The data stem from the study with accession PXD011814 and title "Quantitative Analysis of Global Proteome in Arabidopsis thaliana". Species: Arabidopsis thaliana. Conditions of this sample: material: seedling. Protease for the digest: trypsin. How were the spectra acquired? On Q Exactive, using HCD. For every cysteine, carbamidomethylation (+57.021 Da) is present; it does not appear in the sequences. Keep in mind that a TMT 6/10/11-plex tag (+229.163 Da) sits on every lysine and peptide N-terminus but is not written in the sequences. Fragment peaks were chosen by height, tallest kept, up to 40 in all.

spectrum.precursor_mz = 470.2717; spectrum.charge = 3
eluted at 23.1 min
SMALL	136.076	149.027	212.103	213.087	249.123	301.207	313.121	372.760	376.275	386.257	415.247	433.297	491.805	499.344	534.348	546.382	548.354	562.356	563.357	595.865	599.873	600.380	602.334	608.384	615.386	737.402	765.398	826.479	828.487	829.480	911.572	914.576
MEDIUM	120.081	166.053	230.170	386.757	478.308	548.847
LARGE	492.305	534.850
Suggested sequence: ANKPNLFM[Oxidation]
Confidence: 99%
Modified residues: oxidation on M8
Formula: C58[13C]8H107N13[15N]2O16S
Intensity explained: 55%
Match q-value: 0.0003
Observed mass: 1407.793 Da
Peak assignments:
120.081 F immonium
166.053 y1
212.103 internal-PN
230.170 cleaved tag
249.123 y2-CH4SO
301.207 b1
313.121 y2
386.757 b3++
415.247 b2
492.305 b5++
548.847 b6++